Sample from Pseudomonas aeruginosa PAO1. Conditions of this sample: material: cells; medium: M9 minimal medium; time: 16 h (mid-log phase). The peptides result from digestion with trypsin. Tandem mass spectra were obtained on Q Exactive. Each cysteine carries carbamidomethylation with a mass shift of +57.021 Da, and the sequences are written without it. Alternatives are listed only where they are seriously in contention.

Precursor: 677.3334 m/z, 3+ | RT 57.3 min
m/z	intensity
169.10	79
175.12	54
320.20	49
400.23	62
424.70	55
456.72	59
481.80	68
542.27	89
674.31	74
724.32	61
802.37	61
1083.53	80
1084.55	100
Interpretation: RM[Oxidation]VDKSDVPALQNCPQR
Certainty: good, 90%
Alternatives: -
Formula: C82H140N28O28S2
Precursor error: -2.4 ppm
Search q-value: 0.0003
Protein: Small ribosomal subunit protein uS12 (rpsL, Q9HWD0)
Species: Pseudomonas aeruginosa
Annotated peaks: y1 (175.12) | y3 (400.23) | y5 (674.31) | y6 (802.37) | y9 (1083.53) | y9++ (542.27) | b7++ (424.70) | PA internal (169.10)